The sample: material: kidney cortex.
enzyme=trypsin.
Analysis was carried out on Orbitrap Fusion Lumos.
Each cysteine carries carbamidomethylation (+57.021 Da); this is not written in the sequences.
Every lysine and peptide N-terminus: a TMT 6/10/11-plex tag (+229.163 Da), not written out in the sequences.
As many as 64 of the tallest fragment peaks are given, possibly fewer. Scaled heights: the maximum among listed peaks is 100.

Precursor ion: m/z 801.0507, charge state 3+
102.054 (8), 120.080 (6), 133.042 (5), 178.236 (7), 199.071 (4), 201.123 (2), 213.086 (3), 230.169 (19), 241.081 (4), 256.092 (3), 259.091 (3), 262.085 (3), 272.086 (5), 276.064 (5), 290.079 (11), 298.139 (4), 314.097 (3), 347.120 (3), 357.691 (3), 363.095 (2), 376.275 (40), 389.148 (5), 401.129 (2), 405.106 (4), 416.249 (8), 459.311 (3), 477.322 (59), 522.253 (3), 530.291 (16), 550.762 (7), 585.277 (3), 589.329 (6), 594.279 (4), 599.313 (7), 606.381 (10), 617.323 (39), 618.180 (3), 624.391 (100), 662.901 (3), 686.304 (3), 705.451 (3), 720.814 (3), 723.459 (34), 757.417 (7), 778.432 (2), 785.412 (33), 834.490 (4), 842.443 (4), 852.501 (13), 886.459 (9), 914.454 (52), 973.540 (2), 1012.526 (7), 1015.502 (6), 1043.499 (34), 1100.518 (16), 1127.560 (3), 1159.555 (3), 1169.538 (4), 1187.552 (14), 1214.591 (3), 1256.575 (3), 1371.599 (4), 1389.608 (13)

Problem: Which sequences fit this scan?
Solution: WNSPAEEGSSDCEVFTK
Probability correct: 0.99

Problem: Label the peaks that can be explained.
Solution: 102.054 = immonium E; 120.080 = immonium F; 133.042 = immonium C(cam); 230.169 = tag ion; 241.081 = EE-H2O internal; 259.091 = EE internal; 262.085 = CE-CO internal; 276.064 = DC internal; 290.079 = CE internal; 298.139 = PAE internal; 347.120 = GSSD internal; 363.095 = SDC internal; 376.275 = y1; 389.148 = CEV internal; 405.106 = DCE internal; 416.249 = b1; 459.311 = y2-H2O; 477.322 = y2; 530.291 = b2; 589.329 = a3; 599.313 = b3-H2O; 606.381 = y3-H2O; 617.323 = b3; 624.391 = y3; 705.451 = y4-H2O; 723.459 = y4; 757.417 = a5; 785.412 = b5; 834.490 = y5-H2O; 852.501 = y5; 886.459 = a6; 914.454 = b6; 1012.526 = y6; 1015.502 = a7; 1043.499 = b7; 1100.518 = b8; 1127.560 = y7; 1159.555 = a9; 1169.538 = b9-H2O; 1187.552 = b9; 1214.591 = y8; 1256.575 = b10-H2O; 1371.599 = b11-H2O; 1389.608 = b11

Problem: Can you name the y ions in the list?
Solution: y1, y2, y3, y4, y5, y6, y7 and y8.

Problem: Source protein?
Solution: Heat shock 70 kDa protein 4 (HSPA4, A0ABI7ZTF3), residues 424 to 440.

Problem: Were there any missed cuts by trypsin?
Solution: No missed sites.

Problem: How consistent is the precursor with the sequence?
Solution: Compared with the calculated m/z (801.0509), the error amounts to -0.3 ppm.